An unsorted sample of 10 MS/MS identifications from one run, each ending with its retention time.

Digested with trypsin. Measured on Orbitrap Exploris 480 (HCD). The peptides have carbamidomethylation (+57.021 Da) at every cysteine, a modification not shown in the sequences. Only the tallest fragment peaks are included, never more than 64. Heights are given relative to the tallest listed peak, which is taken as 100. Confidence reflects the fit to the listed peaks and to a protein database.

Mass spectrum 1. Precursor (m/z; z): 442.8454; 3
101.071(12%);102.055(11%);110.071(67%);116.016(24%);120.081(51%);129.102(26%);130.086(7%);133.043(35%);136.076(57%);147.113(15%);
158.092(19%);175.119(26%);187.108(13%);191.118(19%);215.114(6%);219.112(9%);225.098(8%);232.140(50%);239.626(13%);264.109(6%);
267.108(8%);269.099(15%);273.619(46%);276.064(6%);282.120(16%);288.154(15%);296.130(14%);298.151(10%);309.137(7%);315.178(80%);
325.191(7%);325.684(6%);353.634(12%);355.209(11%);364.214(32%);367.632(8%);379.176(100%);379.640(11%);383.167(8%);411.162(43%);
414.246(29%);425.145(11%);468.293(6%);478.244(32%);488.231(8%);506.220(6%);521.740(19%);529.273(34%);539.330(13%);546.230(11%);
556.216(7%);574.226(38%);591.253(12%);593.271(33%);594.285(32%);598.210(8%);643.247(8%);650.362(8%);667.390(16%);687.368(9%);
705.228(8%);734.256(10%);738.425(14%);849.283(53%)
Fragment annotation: y1 +R (175.119), y2 +G (232.140), y3 +M[Oxidation] (379.176), y4 +V (478.244), y4++ (239.626), y5 +D (593.271), b3 +GSH (282.120), b4 +E (411.162), b5 +Y (574.226), b6 +C (734.256), b6++ (367.632), b7 +D (849.283), b7++ (425.145), y1-NH3 (158.092), y2-NH3 (215.114), y3-CH4SO (315.178), y4-CH4SO (414.246), y5-CH4SO (529.273), b3-H2O (264.109), b5-H2O (556.216), a4 (383.167), a5 (546.230), int(SH) (225.098), int(HE) (267.108), int(CD) (276.064), imm. E (102.055), imm. H (110.071), imm. C(cam) (133.043), imm. Y (136.076)
Possible peptides: {"GSHEYCDVM[Oxidation]GR": "99%"}
Recorded at 11.5 min

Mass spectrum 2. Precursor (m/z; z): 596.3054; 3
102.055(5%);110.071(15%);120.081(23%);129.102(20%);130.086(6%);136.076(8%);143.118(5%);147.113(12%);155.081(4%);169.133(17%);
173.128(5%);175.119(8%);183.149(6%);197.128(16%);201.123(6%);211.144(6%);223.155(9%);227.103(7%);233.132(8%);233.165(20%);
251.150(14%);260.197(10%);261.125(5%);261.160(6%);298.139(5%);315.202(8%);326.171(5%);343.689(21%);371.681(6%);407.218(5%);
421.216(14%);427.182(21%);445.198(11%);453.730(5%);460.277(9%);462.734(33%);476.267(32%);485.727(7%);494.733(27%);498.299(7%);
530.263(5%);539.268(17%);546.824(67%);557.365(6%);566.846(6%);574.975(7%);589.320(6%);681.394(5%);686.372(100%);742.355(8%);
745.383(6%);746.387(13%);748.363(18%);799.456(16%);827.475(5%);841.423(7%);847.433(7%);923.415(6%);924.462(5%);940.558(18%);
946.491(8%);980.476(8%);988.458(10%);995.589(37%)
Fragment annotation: y1 +K (147.113), y2 +I (260.197), y4 +AE (460.277), y5 +E (589.320), y6 +P (686.372), y6++ (343.689), y7 +I (799.456), y8 +M[Oxidation] (946.491), b6 (742.355), b6++ (371.681), b7 +V (841.423), b7++ (421.216), b8 +M[Oxidation] (988.458), b8++ (494.733), y1-H2O (129.102), y1-NH3 (130.086), b8-CH4SO (924.462), b8-H2O++ (485.727), p-CH4SO+++ (574.975), int(PEA) (298.139), int(PEAE) (427.182), imm. E (102.055), imm. H (110.071)
Possible peptides: {"M[Oxidation]KHTVEVM[Oxidation]IPEAEIK": "99%"}
Recorded at 32.1 min

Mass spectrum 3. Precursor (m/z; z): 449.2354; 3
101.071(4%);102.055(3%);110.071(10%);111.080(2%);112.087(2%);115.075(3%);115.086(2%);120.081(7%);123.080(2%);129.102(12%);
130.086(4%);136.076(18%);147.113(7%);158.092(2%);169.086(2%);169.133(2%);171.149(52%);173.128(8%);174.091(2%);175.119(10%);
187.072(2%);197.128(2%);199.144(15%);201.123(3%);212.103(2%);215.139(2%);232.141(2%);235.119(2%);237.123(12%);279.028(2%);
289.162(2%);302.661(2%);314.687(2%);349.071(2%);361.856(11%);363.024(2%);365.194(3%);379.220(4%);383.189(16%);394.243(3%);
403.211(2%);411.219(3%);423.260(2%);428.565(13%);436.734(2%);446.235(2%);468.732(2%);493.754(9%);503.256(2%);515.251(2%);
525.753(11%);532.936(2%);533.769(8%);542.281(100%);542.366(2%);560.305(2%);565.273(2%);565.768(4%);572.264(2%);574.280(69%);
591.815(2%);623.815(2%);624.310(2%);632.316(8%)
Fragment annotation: y1 +R (175.119), y3++ +TM[Oxidation] (212.103), y6++ +REI (411.219), y7++ +D (468.732), y8++ +N (525.753), y9++ +P (574.280), y9+++ (383.189), y10++ +V (623.815), b2 +VV (199.144), y1-NH3 (158.092), y6-CH4SO++ (379.220), y7-CH4SO++ (436.734), y8-CH4SO++ (493.754), y9-CH4SO++ (542.281), y9-H2O++ (565.273), y9-NH3++ (565.768), y10-CH4SO++ (591.815), a2 (171.149), imm. E (102.055), imm. R-NH3 (112.087)
Possible peptides: {"VVPNDREITM[Oxidation]R": "99%"}
Recorded at 17.8 min

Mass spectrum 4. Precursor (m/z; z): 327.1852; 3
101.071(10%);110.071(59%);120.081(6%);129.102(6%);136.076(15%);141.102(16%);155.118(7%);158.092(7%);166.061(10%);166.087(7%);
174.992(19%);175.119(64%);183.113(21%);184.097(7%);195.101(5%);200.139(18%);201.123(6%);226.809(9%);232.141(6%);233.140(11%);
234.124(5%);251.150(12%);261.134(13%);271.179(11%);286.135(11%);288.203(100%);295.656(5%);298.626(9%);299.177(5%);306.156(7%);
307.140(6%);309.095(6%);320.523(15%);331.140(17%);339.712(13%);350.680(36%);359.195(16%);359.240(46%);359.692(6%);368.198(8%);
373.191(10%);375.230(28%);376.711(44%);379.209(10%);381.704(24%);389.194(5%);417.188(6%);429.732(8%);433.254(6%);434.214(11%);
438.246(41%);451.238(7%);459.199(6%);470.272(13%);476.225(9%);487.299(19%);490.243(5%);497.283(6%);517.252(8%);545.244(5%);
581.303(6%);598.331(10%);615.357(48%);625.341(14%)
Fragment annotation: y1 +R (175.119), y2 +L (288.203), y3 +A (359.240), y4 +Q (487.299), y5 +Q (615.357), y6++ +H (376.711), y7++ +I (433.254), y1-NH3 (158.092), y2-NH3 (271.179), y4-NH3 (470.272), y5-NH3 (598.331), y6-NH3++ (368.198), b4-NH3 (476.225), a2 (200.139), int(IH) (251.150), int(IHQ) (379.209), imm. Q (101.071), imm. H (110.071)
Possible peptides: {"NIHQQALR": "99%"}
Recorded at 8.8 min

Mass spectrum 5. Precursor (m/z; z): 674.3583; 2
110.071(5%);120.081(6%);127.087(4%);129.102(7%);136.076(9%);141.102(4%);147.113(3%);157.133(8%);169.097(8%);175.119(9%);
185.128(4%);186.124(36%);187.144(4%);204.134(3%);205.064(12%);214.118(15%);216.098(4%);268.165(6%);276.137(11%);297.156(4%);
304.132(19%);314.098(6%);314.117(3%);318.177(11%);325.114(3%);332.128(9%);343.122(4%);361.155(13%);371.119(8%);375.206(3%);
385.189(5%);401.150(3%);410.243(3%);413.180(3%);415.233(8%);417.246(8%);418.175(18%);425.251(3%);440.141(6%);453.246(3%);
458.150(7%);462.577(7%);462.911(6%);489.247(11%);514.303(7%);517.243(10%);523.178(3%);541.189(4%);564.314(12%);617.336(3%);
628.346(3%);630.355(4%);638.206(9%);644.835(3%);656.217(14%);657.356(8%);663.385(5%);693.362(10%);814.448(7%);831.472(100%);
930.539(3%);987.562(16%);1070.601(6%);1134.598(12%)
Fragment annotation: y1 +K (147.113), y2 +G (204.134), y3 +N (318.177), y4 +V (417.246), y5 +F (564.314), y6 +V (663.385), y8 +PA (831.472), y9 +V (930.539), y10 +G (987.562), y11 +M[Oxidation] (1134.598), y12++ +V (617.336), b2 +NV (214.118), b3 +M[Oxidation] (361.155), b4 +G (418.175), b5 +V (517.243), y1-H2O (129.102), y8-NH3 (814.448), y11-CH4SO (1070.601), b3-CH4SO (297.156), b4-NH3 (401.150), b5-CH4SO (453.246), a2 (186.124), a5 (489.247), int(PA-CO) (141.102), int(PA) (169.097), int(M[Oxidation]G) (205.064), int(VPA) (268.165), int(VM[Oxidation]G) (304.132), int(PAVF) (415.233), int(PAVFV) (514.303), int(PAVFVN) (628.346), imm. F (120.081)
Possible peptides: {"NVM[Oxidation]GVPAVFVNGK": "99%"}
Recorded at 39.7 min

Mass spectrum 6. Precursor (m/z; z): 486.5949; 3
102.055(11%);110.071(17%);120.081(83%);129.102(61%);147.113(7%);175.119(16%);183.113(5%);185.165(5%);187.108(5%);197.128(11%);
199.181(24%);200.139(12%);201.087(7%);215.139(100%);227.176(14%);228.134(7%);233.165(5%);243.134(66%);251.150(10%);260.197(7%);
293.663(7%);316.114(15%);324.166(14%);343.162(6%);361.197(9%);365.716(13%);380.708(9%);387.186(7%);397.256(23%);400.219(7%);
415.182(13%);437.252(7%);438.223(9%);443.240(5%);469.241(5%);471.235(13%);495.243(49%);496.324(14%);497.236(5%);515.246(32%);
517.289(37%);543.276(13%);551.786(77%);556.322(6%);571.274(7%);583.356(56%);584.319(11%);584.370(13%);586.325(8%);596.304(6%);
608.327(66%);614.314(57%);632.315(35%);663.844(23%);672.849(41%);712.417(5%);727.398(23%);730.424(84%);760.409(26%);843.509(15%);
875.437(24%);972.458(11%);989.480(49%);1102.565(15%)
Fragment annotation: y1 +R (175.119), y2 +W (361.197), y4 +GV (517.289), y5 +D (632.315), y6 +K (760.409), y6++ (380.708), y7 +D (875.437), y7++ (438.223), y8 +N (989.480), y8++ (495.243), y9 +L (1102.565), y9++ (551.786), y10++ +I (608.327), y11++ +E (672.849), b2 +LE (243.134), y3-NH3 (443.240), y8-NH3 (972.458), y9-NH3++ (543.276), y11-H2O++ (663.844), a2 (215.139), int(IL-CO) (199.181), int(LN-CO) (200.139), int(IL) (227.176), int(LN) (228.134), int(LND) (343.162), int(KDGV) (400.219), imm. E (102.055)
Possible peptides: {"LEILNDKDGVWR": "99%"}
Recorded at 40.0 min

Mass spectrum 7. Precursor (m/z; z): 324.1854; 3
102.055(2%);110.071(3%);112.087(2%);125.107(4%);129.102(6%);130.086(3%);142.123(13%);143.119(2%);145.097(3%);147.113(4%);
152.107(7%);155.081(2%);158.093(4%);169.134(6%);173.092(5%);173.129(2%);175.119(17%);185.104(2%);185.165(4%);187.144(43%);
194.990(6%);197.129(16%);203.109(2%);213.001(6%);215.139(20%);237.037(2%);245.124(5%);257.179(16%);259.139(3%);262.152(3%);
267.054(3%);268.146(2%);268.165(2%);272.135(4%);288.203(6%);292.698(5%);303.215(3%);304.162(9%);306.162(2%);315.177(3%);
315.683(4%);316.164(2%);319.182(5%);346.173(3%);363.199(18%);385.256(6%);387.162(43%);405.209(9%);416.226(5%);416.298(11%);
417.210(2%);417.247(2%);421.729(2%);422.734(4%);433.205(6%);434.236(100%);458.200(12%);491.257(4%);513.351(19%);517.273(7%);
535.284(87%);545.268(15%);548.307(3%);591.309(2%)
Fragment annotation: y1 +K (147.113), y2 +R (303.215), y3 +L (416.298), y4 +P (513.351), y4++ (257.179), y5++ +A (292.698), b2 +RD (272.135), b3 +D (387.162), b4 +A (458.200), y1-H2O (129.102), y1-NH3 (130.086), imm. R-NH3 (112.087)
Possible peptides: {"RDDAPLRK": "99%"}
Recorded at 5.1 min

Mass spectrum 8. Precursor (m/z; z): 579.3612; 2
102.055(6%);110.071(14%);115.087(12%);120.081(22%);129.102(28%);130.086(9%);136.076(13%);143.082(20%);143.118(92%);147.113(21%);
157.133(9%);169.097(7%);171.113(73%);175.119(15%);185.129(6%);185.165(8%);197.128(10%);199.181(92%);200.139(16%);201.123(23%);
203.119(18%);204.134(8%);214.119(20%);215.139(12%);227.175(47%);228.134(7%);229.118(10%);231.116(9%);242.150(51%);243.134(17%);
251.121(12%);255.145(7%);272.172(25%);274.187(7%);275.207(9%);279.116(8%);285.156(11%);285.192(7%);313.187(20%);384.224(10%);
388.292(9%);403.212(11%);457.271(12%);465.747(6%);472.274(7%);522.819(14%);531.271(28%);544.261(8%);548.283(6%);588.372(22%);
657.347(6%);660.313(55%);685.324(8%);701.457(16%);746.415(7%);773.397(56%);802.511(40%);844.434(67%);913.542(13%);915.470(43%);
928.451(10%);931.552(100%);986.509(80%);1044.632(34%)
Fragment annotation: y1 +K (147.113), y2 +K (275.207), y3 +I (388.292), y5 +AE (588.372), y6 +L (701.457), y7 +T (802.511), y8 +E (931.552), y9 +L (1044.632), y9++ (522.819), b2 +IL (227.175), b4 +ET (457.271), y1-H2O (129.102), y1-NH3 (130.086), y8-H2O (913.542), a2 (199.181), imm. E (102.055)
Possible peptides: {"ILETLAEIKK": "99%"}
Probable second peptide in the scan: AVAAALEQMPR, charge 2, m/z 578.81; its peaks: b2 (171.113), y1 (175.119), b3 (242.150), y2 (272.172), b4 (313.187), b5 (384.224), y3 (403.212), y4 (531.271), y5 (660.313), y6 (773.397), y7 (844.434), y8 (915.470), y9 (986.509)
Recorded at 33.4 min

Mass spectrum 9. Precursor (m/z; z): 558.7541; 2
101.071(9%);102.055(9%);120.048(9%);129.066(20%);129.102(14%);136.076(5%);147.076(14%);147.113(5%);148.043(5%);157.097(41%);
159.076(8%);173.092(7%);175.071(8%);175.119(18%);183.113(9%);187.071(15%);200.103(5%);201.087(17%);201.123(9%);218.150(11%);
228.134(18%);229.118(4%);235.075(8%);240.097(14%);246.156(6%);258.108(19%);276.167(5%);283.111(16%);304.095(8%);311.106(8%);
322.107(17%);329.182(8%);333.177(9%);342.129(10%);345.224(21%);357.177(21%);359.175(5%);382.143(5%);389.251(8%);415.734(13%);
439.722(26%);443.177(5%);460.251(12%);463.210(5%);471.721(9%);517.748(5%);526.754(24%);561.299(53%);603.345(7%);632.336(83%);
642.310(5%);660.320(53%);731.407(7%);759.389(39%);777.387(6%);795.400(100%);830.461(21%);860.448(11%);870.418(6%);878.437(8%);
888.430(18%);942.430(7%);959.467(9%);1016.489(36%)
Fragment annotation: y1 +R (175.119), y2 +A (246.156), y3 +V (345.224), y4 +D (460.251), y5 +T (561.299), y6 +A (632.336), y7 +Y (795.400), y8 +M[Oxidation] (942.430), y8++ (471.721), b2 +SS (175.071), b3 +M[Oxidation] (322.107), y7-H2O (777.387), y8-CH4SO (878.437), y8-CH4SO++ (439.722), y8-NH3++ (463.210), b3-CH4SO (258.108), b3-H2O (304.095), a2 (147.076), p-CH4SO++ (526.754), int(M[Oxidation]YA) (382.143), imm. Y (136.076)
Possible peptides: {"SSM[Oxidation]YATDVAR": "99%"}
Recorded at 15.6 min

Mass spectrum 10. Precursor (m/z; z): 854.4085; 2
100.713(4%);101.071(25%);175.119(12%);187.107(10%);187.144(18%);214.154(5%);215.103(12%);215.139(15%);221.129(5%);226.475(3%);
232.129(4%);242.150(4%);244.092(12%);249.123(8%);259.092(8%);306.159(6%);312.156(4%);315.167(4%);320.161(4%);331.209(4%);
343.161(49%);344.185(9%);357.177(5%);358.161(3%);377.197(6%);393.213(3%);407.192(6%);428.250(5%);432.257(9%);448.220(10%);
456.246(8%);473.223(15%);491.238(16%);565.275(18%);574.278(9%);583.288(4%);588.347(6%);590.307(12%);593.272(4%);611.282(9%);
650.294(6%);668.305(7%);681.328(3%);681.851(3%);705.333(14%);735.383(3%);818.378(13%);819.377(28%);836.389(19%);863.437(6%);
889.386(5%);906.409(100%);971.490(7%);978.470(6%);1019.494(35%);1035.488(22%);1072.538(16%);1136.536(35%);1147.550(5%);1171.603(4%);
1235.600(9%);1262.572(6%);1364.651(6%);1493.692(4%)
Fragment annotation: y1 +R (175.119), y3 +GV (331.209), y4 +T (432.257), y6 +GV (588.347), y7 +M[Oxidation] (735.383), y8 +Q (863.437), y9 +D (978.470), y10 +G (1035.488), y11 +T (1136.536), y12 +V (1235.600), y13 +E (1364.651), y14 +E (1493.692), b2 +TL (215.139), b3 +E (344.185), b4 +E (473.223), y10-CH4SO (971.490), y11-CH4SO (1072.538), y12-CH4SO (1171.603), a2 (187.144), int(GVTG) (315.167), int(EEV) (358.161), imm. Q (101.071)
Possible peptides: {"TLEEVTGDQM[Oxidation]GVTGVR": "90%"}
Recorded at 29.5 min